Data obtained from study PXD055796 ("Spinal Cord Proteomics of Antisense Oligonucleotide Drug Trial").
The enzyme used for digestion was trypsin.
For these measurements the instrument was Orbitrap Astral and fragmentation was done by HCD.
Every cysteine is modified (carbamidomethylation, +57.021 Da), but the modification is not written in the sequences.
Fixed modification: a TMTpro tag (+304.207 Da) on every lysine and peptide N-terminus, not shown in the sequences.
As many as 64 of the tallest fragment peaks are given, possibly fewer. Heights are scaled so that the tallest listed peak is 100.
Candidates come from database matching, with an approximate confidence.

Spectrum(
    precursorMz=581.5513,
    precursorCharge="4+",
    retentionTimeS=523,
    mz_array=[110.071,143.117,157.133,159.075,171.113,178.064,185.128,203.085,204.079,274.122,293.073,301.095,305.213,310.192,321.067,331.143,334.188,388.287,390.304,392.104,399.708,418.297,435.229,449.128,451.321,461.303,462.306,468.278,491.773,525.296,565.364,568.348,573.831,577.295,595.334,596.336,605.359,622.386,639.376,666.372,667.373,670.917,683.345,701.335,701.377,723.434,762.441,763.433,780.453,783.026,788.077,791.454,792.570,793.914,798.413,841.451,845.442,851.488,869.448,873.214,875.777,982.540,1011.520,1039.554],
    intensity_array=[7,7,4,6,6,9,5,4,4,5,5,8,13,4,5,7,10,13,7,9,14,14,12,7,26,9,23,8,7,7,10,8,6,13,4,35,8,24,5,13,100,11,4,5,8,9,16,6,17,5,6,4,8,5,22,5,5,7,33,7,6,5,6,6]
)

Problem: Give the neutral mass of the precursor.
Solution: Subtract 1.00728 from the m/z and multiply the result by 4: 2322.176 Da.

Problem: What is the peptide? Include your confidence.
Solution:
- YGAAMALGICCAGTGNK, probability 0.99

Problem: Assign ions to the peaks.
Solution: 143.12: LG-28 internal; 157.13: AL-28 internal; 159.08: GT internal; 171.11: LG internal; 185.13: AL internal; 203.09: AM internal; 274.12: IC internal; 293.07: CC-28 internal; 305.21: whole tag; 321.07: CC internal; 331.14: GIC internal; 392.10: CCA internal; 449.13: CCAG internal; 451.32: y(1); 468.28: b(1); 525.30: b(2); 565.36: y(2); 568.35: a(3); 577.30: precursor-17^4; 596.34: b(3); 605.36: y(3)-17; 622.39: y(3); 639.38: a(4); 667.37: b(4); 723.43: y(4); 762.44: y(5)-18; 763.43: y(5)-17; 780.45: y(5); 798.41: b(5); 841.45: a(6); 851.49: y(6); 869.45: b(6); 982.54: b(7); 1011.52: y(7); 1039.55: b(8)

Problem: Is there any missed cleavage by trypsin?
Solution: No, none.

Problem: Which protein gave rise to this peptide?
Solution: 26S proteasome non-ATPase regulatory subunit 1 (PSMD1, Q99460), residues 650 to 666.